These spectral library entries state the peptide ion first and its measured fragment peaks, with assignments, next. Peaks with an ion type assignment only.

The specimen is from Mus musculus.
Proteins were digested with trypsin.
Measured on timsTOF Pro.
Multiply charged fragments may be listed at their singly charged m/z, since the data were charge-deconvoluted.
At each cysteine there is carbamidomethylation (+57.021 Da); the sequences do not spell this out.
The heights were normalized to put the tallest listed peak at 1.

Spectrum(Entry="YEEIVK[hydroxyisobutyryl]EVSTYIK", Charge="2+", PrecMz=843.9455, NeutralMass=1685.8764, mz=[243.135, 265.119, 293.115, 314.206, 342.199, 423.261, 427.290, 443.250, 471.245, 507.244, 524.307, 535.237, 576.828, 606.316, 611.340, 616.301, 634.310, 710.405, 830.423, 839.450, 848.438, 977.479, 1053.580, 1076.549, 1152.653, 1163.579, 1265.741, 1394.775, 1409.682, 1523.825, 1686.883], rel_int=[0.02, 0.02, 0.10, 0.02, 0.02, 0.03, 0.02, 0.02, 0.01, 0.09, 0.08, 0.26, 0.03, 0.07, 0.21, 0.02, 0.19, 0.17, 0.01, 0.45, 0.17, 0.11, 0.48, 0.07, 0.33, 0.04, 0.10, 0.22, 0.01, 0.01, 1.00], annotation=["internal-EI", "a2", "b2", "internal-VK[hydroxyisobutyryl]", "internal-EIV", "y3", "internal-IVK[hydroxyisobutyryl]", "internal-VK[hydroxyisobutyryl]E", "internal-EEIV", "a4", "y4", "b4", "y9 2+", "a5", "y5", "b5-H2O", "b5", "y6", "b6-H2O", "y7", "b6", "b7", "y8", "b8", "y9", "b9", "y10", "y11", "b11-H2O", "y12", "precursor"])
Confidence in the match: fairly confident

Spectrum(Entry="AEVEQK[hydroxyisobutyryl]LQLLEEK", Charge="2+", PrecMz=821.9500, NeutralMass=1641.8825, mz=[201.083, 300.154, 387.191, 405.198, 429.197, 500.266, 518.281, 557.254, 619.856, 631.366, 741.405, 742.405, 754.366, 759.424, 771.390, 867.439, 872.505, 884.475, 995.522, 1012.539, 1086.644, 1125.619, 1196.680, 1197.652, 1214.699, 1238.714, 1325.722, 1343.744, 1344.751, 1350.726, 1425.802, 1442.807, 1496.799, 1642.893], rel_int=[0.01, 0.03, 0.01, 0.11, 0.05, 0.01, 0.08, 0.05, 0.01, 0.19, 0.02, 0.02, 0.06, 0.24, 0.17, 0.01, 0.08, 0.07, 0.02, 0.02, 0.12, 0.05, 0.03, 0.02, 0.11, 0.04, 0.04, 0.04, 0.05, 0.01, 0.04, 0.18, 0.02, 1.00], annotation=["b2", "b3", "y3-H2O", "y3", "b4", "y4-H2O", "y4", "b5", "b10 2+", "y5", "y6-H2O", "y6-NH3", "b6-NH3", "y6", "b6", "b7-NH3", "y7", "b7", "b8-NH3", "b8", "y8", "b9", "y9-H2O", "y9-NH3", "y9", "b10", "y10-H2O", "y10", "y10 isotope", "b11-NH3", "y11-NH3", "y11", "b12", "precursor"])
Confidence in the match: fairly confident